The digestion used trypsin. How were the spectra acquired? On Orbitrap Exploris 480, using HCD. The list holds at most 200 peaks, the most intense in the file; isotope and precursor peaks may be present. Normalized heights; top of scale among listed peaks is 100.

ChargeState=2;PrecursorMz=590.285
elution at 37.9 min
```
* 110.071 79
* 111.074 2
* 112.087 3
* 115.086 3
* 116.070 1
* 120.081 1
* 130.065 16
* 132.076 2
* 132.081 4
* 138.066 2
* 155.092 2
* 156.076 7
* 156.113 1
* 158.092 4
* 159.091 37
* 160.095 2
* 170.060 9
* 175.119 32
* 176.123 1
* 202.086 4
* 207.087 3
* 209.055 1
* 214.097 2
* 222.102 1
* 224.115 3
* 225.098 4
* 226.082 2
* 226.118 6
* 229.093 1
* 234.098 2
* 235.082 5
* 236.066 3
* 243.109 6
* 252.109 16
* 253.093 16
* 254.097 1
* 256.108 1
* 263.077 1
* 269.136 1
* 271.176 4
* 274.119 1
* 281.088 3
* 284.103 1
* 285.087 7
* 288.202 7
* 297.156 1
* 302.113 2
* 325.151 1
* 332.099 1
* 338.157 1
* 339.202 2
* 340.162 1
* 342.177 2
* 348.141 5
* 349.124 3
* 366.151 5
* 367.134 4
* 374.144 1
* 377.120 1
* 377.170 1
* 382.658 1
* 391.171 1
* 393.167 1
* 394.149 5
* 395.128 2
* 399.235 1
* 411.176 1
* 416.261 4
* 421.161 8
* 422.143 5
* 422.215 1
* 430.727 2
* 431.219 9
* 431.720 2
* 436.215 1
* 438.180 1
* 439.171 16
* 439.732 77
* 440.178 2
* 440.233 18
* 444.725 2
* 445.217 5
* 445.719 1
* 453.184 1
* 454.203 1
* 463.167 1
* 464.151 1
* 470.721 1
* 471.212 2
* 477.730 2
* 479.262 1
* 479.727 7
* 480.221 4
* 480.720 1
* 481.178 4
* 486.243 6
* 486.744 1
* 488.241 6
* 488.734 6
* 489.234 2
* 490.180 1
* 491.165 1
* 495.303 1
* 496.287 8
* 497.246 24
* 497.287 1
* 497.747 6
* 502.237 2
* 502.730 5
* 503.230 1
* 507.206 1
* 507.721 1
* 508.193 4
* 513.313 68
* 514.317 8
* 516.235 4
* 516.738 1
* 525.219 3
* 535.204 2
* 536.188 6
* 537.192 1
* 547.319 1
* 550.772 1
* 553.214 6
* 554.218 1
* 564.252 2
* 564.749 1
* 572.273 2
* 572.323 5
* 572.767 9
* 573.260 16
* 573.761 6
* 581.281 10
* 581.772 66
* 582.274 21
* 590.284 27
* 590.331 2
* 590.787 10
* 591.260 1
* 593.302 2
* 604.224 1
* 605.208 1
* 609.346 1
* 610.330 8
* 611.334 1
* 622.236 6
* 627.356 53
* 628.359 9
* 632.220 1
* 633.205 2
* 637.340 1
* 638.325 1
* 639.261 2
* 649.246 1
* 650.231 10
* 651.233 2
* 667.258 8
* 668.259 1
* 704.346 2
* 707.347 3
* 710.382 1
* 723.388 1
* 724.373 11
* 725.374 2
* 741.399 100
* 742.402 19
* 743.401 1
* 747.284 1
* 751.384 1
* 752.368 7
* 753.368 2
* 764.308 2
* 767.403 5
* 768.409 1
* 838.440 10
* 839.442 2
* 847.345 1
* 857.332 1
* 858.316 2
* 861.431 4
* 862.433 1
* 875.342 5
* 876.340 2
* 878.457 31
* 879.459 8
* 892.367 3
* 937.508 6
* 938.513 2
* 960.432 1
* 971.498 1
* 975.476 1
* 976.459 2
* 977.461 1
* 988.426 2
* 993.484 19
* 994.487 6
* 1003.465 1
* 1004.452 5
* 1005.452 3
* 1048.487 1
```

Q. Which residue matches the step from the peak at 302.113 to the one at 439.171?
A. The observed gap, 137.058, agrees with the residue mass of histidine (H), 137.059.

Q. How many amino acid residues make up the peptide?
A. Number of residues: 9.

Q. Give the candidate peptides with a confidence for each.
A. WDHNNPQIR
How sure: 99%
Other contenders: none

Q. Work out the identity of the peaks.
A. 175.119 [y(1)]; 288.202 [y(2)]; 416.261 [y(3)]; 513.313 [y(4)]; 627.356 [y(5)]; 741.399 [y(6)]; 878.457 [y(7)]; 439.732 [y(7)(2+)]; 993.484 [y(8)]; 497.246 [y(8)(2+)]; 302.113 [b(2)]; 439.171 [b(3)]; 553.214 [b(4)]; 667.258 [b(5)]; 764.308 [b(6)]; 382.658 [b(6)(2+)]; 892.367 [b(7)]; 158.092 [y(1)-NH3]; 271.176 [y(2)-NH3]; 399.235 [y(3)-NH3]; 495.303 [y(4)-H2O]; 496.287 [y(4)-NH3]; 610.330 [y(5)-NH3]; 724.373 [y(6)-NH3]; 861.431 [y(7)-NH3]; 431.219 [y(7)-NH3(2+)]; 975.476 [y(8)-H2O]; 976.459 [y(8)-NH3]; 488.241 [y(8)-H2O(2+)]; 488.734 [y(8)-NH3(2+)]; 284.103 [b(2)-H2O]; 421.161 [b(3)-H2O]; 535.204 [b(4)-H2O]; 536.188 [b(4)-NH3]; 649.246 [b(5)-H2O]; 650.231 [b(5)-NH3]; 747.284 [b(6)-NH3]; 374.144 [b(6)-NH3(2+)]; 875.342 [b(7)-NH3]; 988.426 [b(8)-NH3]; 274.119 [a(2)]; 411.176 [a(3)]; 525.219 [a(4)]; 639.261 [a(5)]; 581.281 [parent-H2O(2+)]; 581.772 [parent-NH3(2+)]; 590.284 [parent(2+)]; 224.115 [int. HN-CO]; 225.098 [int. DH-CO]; 226.118 [int. PQ]; 229.093 [int. NN]; 252.109 [int. HN]; 253.093 [int. DH]; 339.202 [int. PQI]; 340.162 [int. NPQ]; 366.151 [int. HNN]; 367.134 [int. DHN]; 454.203 [int. NNPQ]; 481.178 [int. DHNN]; 110.071 [imm(H)]; 112.087 [imm(R-NH3)]; 159.091 [imm(W)]; 111.074 [imm(H) M+1]; 160.095 [imm(W) M+1]; 176.123 [y(1) M+1]; 254.097 [int. DH M+1]; 431.720 [y(7)-NH3(2+) M+1]; 440.178 [b(3) M+1]; 440.233 [y(7)(2+) M+1]; 489.234 [y(8)-NH3(2+) M+1]; 497.287 [y(4)-NH3 M+1]; 497.747 [y(8)(2+) M+1]; 514.317 [y(4) M+1]; 537.192 [b(4)-NH3 M+1]; 554.218 [b(4) M+1]; 582.274 [parent-NH3(2+) M+1]; 590.787 [parent(2+) M+1]; 611.334 [y(5)-NH3 M+1]; 628.359 [y(5) M+1]; 651.233 [b(5)-NH3 M+1]; 668.259 [b(5) M+1]; 725.374 [y(6)-NH3 M+1]; 742.402 [y(6) M+1]; 743.401 [y(6) M+2]; 862.433 [y(7)-NH3 M+1]; 876.340 [b(7)-NH3 M+1]; 879.459 [y(7) M+1]; 977.461 [y(8)-NH3 M+1]; 994.487 [y(8) M+1]

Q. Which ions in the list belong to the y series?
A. y1, y2, y3, y4, y5, y6, y7 and y8.